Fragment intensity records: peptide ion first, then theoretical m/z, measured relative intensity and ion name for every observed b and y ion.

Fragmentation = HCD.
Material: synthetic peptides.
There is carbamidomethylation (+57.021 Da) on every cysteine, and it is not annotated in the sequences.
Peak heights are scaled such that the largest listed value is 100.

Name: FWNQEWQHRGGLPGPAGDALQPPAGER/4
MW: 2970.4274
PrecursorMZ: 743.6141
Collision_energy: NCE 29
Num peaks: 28
175.119 5 y1
181.095 1 y3 2+
265.140 6 y5 2+
313.666 34 y6 2+
334.155 3 b2
361.183 2 y3
432.220 3 y4
529.273 17 y5
621.301 2 b16 3+
626.326 100 y6
640.308 1 b17 3+
678.650 12 b18 3+
702.329 3 b19 3+
713.824 2 b11 2+
754.384 18 y7
756.386 3 y22 3+
770.366 12 b12 2+
799.400 3 y23 3+
847.403 21 b14 2+
847.412 21 b23 3+
931.448 8 b16 2+
959.958 2 b17 2+
1017.472 22 b18 2+
1052.990 32 b19 2+
1109.532 10 b20 2+
1110.554 10 y11
1173.562 5 b21 2+
1539.724 3 b12

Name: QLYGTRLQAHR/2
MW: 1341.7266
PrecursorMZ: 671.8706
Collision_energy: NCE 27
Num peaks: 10
175.119 100 y1
242.150 10 b2
383.215 6 y3
511.274 5 y4
584.815 9 b10 2+
607.841 6 y10 2+
624.358 11 y5
960.526 5 b8
1031.563 7 b9
1168.622 69 b10

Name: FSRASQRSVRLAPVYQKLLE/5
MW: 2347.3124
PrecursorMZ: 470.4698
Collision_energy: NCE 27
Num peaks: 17
148.060 19 y1
261.145 4 y2
315.695 1 y5 2+
374.229 1 y3
397.226 2 y6 2+
417.222 1 b7 2+
453.925 63 b12 3+
486.276 6 b13 3+
502.324 11 y4
519.299 100 b14 3+
573.653 25 b15 3+
616.339 13 b16 3+
630.382 9 y5
659.038 14 b17 3+
696.732 5 b18 3+
778.444 1 b14 2+
793.445 4 y6

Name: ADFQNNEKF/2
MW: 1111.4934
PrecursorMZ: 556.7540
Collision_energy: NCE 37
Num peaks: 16
166.086 57 y1
187.071 75 b2
294.181 100 y2
334.140 18 b3
390.188 15 y6 2+
423.224 21 y3
462.198 3 b4
463.722 3 y7 2+
521.235 2 y8 2+
537.267 29 y4
576.241 3 b5
651.310 73 y5
779.368 35 y6
819.327 2 b7
926.437 27 y7
1041.464 10 y8

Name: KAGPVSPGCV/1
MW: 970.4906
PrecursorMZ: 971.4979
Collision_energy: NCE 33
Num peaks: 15
200.139 3 b2
257.161 6 b3
278.117 15 y2
335.138 5 y3
354.214 3 b4
432.191 100 y4
453.282 35 b5
519.223 47 y5
540.314 80 b6
637.367 3 b7
694.388 7 b8
715.344 14 y7
772.366 23 y8
843.403 7 y9
854.419 10 b9

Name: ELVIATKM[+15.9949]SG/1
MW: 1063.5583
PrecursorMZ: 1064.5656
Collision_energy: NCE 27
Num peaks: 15
243.134 19 b2
310.107 17 y3
342.202 62 b3
438.202 79 y4
455.286 31 b4
526.324 42 b5
539.249 100 y5
610.286 98 y6
627.371 44 b6
723.371 40 y7
755.466 39 b7
822.439 13 y8
902.502 58 b8
935.523 4 y9
989.534 39 b9

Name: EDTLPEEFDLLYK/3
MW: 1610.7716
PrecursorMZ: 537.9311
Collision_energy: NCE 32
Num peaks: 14
147.113 100 y1
245.077 15 b2
310.176 95 y2
399.723 5 y6 2+
423.260 49 y3
459.209 30 b4
536.344 48 y4
577.292 37 y9 2+
651.371 77 y5
798.440 76 y6
814.346 24 b7
927.482 48 y7
961.415 9 b8
1056.525 14 y8

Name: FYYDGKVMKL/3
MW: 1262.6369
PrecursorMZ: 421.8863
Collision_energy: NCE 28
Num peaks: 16
132.102 100 y1
260.197 28 y2
311.139 16 b2
338.215 31 y6 2+
391.237 16 y3
395.728 14 y7 2+
474.202 2 b3
477.260 63 y8 2+
490.306 20 y4
558.792 49 y9 2+
589.229 3 b4
618.401 4 y5
675.422 30 y6
790.449 68 y7
873.414 3 b7
953.512 17 y8

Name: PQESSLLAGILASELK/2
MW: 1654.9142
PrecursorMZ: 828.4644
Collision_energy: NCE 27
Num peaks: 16
147.113 22 y1
260.197 17 y2
355.161 12 b3
476.271 16 y4
547.309 18 y5
642.309 15 b6
660.393 30 y6
773.477 7 y7
826.430 21 b8
830.498 100 y8
883.452 8 b9
901.535 97 y9
1014.619 72 y10
1127.703 26 y11
1214.735 25 y12
1301.767 23 y13

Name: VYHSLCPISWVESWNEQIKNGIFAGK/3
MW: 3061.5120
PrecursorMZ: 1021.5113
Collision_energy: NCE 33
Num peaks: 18
147.113 45 y1
204.134 57 y2
275.171 50 y3
400.198 100 b3
422.240 63 y4
487.230 38 b4
592.345 16 y6
600.314 41 b5
706.388 40 y7
760.345 60 b6
834.483 35 y8
970.482 37 b8
994.454 19 b16 2+
1057.514 32 b9
1204.668 16 y11
1318.711 19 y12
1342.661 15 b11
1504.791 12 y13

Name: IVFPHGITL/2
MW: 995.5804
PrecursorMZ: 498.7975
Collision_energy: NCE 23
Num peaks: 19
132.102 7 y1
213.160 62 b2
233.150 14 y2
326.184 1 b6 2+
346.234 1 y3
360.228 4 b3
382.726 1 b7 2+
392.721 13 y7 2+
403.255 1 y4
433.250 5 b8 2+
442.255 4 y8 2+
540.314 18 y5
594.340 1 b5
637.367 21 y6
651.361 3 b6
764.445 10 b7
784.435 100 y7
865.493 7 b8
883.504 16 y8

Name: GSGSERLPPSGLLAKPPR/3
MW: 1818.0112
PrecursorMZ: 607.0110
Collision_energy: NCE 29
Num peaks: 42
145.061 4 b2
175.119 9 y1
185.116 1 y3 2+
249.163 10 y4 2+
272.172 3 y2
284.682 11 y5 2+
341.224 29 y6 2+
344.175 2 b7 2+
369.224 86 y3
392.701 19 b8 2+
397.766 8 y7 2+
426.277 9 y8 2+
441.227 5 b9 2+
484.743 3 b10 2+
497.319 45 y4
513.254 25 b11 2+
518.319 2 y10 2+
566.846 26 y11 2+
568.357 100 y5
569.796 52 b12 2+
574.258 7 b6
623.388 2 y12 2+
626.338 21 b13 2+
661.857 12 b14 2+
681.441 45 y6
687.342 22 b7
701.438 2 y13 2+
725.904 2 b15 2+
765.959 3 y14 2+
784.395 3 b8
794.525 3 y7
809.475 4 y15 2+
837.986 13 y16 2+
851.546 8 y8
881.448 1 b9
938.578 8 y9
968.480 6 b10
1025.501 33 b11
1035.631 8 y10
1138.585 36 b12
1251.669 11 b13
1322.706 10 b14

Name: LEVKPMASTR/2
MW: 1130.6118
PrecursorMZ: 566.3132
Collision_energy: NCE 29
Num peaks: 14
175.119 7 y1
243.134 37 b2
331.668 5 y6 2+
342.202 9 b3
363.199 1 y3
395.716 14 y7 2+
434.236 2 y4
445.250 10 y8 2+
509.771 8 y9 2+
565.276 2 y5
662.329 100 y6
790.424 20 y7
889.492 15 y8
957.507 2 b9

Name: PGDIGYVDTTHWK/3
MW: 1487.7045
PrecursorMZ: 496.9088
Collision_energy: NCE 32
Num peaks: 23
147.113 12 y1
155.081 14 b2
235.629 3 y3 2+
270.108 69 b3
333.192 29 y2
336.677 10 y5 2+
383.193 17 b4
394.190 14 y6 2+
440.214 57 b5
443.725 11 y7 2+
470.251 23 y3
525.256 5 y8 2+
553.767 5 y9 2+
571.299 24 y4
603.277 61 b6
672.346 38 y5
696.333 4 y12 2+
702.346 4 b7
787.373 100 y6
817.373 7 b8
886.442 27 y7
1049.505 6 y8
1106.526 10 y9